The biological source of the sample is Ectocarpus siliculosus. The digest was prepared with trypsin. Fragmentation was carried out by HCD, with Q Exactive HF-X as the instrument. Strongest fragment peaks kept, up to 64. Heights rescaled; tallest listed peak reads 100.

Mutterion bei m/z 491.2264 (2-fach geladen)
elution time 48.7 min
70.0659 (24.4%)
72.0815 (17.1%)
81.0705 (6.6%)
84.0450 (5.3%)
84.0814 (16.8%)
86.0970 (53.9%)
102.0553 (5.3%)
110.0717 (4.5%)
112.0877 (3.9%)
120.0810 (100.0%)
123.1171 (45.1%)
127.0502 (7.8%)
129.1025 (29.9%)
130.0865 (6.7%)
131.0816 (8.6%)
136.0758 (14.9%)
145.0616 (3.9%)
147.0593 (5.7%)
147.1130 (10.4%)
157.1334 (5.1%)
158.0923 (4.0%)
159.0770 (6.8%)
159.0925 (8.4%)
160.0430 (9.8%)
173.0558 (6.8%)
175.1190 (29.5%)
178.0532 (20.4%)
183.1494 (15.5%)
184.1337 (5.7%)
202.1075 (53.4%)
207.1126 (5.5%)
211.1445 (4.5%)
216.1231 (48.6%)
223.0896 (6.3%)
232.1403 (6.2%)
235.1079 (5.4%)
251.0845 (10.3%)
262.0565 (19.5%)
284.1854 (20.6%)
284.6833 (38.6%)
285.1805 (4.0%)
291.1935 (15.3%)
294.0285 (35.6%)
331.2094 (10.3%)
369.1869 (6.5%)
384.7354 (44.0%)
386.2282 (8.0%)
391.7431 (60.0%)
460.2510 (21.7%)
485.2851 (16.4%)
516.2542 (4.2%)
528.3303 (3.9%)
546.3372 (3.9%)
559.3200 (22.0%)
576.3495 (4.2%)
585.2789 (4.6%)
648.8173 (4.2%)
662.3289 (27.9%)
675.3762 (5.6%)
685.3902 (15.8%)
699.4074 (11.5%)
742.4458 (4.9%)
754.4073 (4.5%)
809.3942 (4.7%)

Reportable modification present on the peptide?
No reportable modification.

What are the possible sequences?
1) GDFCVEVGR [99%]

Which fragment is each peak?
175.1190 -> y1, 232.1403 -> y2, 331.2094 -> y3, 460.2510 -> y4, 559.3200 -> y5, 662.3289 -> y6, 809.3942 -> y7, 173.0558 -> b2, 158.0923 -> y1-NH3, 145.0616 -> a2, 72.0815 -> imm(V), 84.0450 -> imm(E-H2O), 102.0553 -> imm(E), 112.0877 -> imm(R-NH3), 120.0810 -> imm(F)

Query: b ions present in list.
b2.

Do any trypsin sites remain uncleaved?
There are none.

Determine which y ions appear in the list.
y1, y2, y3, y4, y5, y6 and y7.